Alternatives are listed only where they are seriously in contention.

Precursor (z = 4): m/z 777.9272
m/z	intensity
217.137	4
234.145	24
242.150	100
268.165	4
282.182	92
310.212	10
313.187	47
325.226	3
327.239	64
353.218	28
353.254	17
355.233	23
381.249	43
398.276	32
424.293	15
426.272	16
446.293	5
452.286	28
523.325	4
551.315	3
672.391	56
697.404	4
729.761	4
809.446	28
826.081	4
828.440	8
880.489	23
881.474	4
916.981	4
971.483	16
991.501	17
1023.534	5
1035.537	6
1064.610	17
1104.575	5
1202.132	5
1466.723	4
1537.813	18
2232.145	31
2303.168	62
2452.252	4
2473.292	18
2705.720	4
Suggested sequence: ALGIAPLAVAGSSLGGHVAC(+57.02)ELAIAHPEIVSK
P(correct): 0.90
PTMs: carbamidomethylation on C20 | Precursor error: -0.1 ppm | Share of listed intensity explained: 79% | Bonds covered: 14 of 31 | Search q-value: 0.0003 | Species: Nitrososphaera viennensis | Order not shown by the fragments: A1-G3, A8-V9, G11-V18, A19-L22, A23-I24, P27-E28, I29-V30, S31-K32
Matched peaks: 234.145 is y(2); 242.150 is b(3); 282.182 is internal IAP; 327.239 is a(4); 353.218 is internal APLA; 355.233 is b(4); 381.249 is internal PLAV; 398.276 is a(5); 426.272 is b(5); 446.293 is y(4); 452.286 is internal PLAVA; 523.325 is b(6); 672.391 is y(6); 809.446 is y(7); 880.489 is y(8); 1035.537 is y(20)-H2O^2; 1064.610 is y(10); 1537.813 is y(14); 2232.145 is y(22); 2303.168 is y(23); 2473.292 is y(25)

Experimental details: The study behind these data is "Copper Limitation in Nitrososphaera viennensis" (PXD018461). The sample under study is from Nitrososphaera viennensis EN76. The sample: strain: EN76; material: cells; treatment: copper limitation (TETA chelator); time: 13 days; extract: TRIzol protein extract. Digested with trypsin. Measured on Q Exactive Plus. Fragment m/z values are singly charged equivalents where a charge could be assigned, and as recorded otherwise.